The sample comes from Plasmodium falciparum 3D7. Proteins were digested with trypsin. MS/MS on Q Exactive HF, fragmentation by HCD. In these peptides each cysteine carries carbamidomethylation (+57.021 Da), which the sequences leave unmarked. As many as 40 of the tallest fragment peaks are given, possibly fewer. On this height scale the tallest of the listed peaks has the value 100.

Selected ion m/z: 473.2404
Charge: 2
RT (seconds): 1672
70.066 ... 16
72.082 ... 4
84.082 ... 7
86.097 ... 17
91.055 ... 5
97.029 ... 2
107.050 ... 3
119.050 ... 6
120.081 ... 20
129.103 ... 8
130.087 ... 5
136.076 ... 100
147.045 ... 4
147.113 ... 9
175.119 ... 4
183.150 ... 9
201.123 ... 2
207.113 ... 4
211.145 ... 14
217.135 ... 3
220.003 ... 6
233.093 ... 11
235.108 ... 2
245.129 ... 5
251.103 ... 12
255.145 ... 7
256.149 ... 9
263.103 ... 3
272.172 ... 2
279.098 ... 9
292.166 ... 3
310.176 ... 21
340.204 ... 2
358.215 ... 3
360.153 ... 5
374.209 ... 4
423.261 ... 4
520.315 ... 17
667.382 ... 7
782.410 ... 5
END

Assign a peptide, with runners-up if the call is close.
1. YDFPLYK	99%

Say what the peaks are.
imm P = 70.07 | imm K-17 = 84.08 | imm L/I = 86.10 | imm F = 120.08 | y1-18 = 129.10 | y1-17 = 130.09 | imm Y = 136.08 | y1 = 147.11 | int(PL-28) = 183.15 | int(PL) = 211.15 | int(FP-28) = 217.14 | int(DF-28) = 235.11 | int(FP) = 245.13 | a2 = 251.10 | int(DF) = 263.10 | b2 = 279.10 | y2-18 = 292.17 | y2 = 310.18 | int(FPL) = 358.22 | int(PLY) = 374.21 | y3 = 423.26 | y4 = 520.32 | y5 = 667.38 | y6 = 782.41

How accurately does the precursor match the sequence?
Using the theoretical m/z of 473.2395, one obtains an error of +2.0 ppm.

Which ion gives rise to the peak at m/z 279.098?
The peak at m/z 279.098 is the ion b2, which here means the first 2 residues (YD), charge 1+.

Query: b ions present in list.
b2.

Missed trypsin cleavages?
Count: 0.